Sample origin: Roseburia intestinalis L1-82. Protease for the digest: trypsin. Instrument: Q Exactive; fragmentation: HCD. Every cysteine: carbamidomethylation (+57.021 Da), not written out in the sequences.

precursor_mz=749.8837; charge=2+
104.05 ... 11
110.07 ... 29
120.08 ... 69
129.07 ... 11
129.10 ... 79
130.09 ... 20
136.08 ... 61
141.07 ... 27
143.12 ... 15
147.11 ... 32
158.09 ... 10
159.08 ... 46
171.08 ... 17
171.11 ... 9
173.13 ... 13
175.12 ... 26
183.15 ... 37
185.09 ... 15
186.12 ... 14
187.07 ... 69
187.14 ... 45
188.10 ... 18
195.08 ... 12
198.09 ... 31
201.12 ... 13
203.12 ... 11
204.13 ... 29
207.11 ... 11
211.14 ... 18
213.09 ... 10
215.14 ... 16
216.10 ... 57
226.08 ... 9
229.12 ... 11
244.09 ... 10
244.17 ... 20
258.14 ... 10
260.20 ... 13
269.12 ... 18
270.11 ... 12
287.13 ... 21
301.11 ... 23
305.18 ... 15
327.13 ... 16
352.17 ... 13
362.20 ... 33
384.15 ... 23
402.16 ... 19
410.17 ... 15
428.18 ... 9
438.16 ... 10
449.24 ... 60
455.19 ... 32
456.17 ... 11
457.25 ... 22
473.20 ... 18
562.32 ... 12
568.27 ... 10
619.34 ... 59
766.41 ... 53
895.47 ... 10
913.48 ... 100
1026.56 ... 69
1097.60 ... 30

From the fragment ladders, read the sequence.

At charge 2+, a precursor m/z of 749.8837 gives a neutral mass of 1497.753 Da.

Take water plus a proton (19.018) as the start and read the y series from the C-terminus:
y1 147.11: +128.09 = K
y2 204.13: +57.02 = G
y3 305.18: +101.05 = T
y4 362.20: +57.02 = G
y5 449.24: +87.04 = S
y6 562.32: +113.08 = L/I
y7 619.34: +57.02 = G
y8 766.41: +147.07 = F
y9 913.48: +147.07 = F
y10 1026.56: +113.08 = L/I
y11 1097.60: +71.04 = A
Final y -> MH+: 401.16 = a gap, left open

b fragments, read from the N-terminus, starting with one proton (1.007):
b? 187.07: +186.06 = possibly W, or A + D, or E + G (order not shown)
b? 301.11: +114.04 = N
b? 402.16: +101.05 = T
b? 473.20: +71.04 = A

Reading, N- to C-terminus: [gap 186.06]NTALFFGLSGTGK (unresolved stretches are given as masses). Each L may be isoleucine.

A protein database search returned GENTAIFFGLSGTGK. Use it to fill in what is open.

The gap of 186.06 is GE, calculated 186.064.
Calculated mass 1497.746 Da; observed 1497.753 Da.

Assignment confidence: 99%
Fragment matches: {"120.08": "imm. F", "129.10": "y1-H2O", "130.09": "y1-NH3", "143.12": "GL-CO internal", "147.11": "y1", "159.08": "a2", "171.11": "GL internal", "173.13": "LS-CO internal", "186.12": "y2-H2O", "187.07": "b2", "188.10": "NT-CO internal", "198.09": "NT-H2O internal", "201.12": "LS internal", "204.13": "y2", "216.10": "NT internal", "226.08": "EN-H2O internal", "244.09": "EN internal", "258.14": "GLS internal", "269.12": "NTA-H2O internal", "287.13": "NTA internal", "301.11": "b3", "305.18": "y3", "352.17": "FFG internal", "362.20": "y4", "384.15": "b4-H2O", "402.16": "b4", "449.24": "y5", "455.19": "b5-H2O", "456.17": "b5-NH3", "473.20": "b5", "562.32": "y6", "568.27": "b6-H2O", "619.34": "y7", "766.41": "y8", "895.47": "y9-H2O", "913.48": "y9", "1026.56": "y10", "1097.60": "y11"}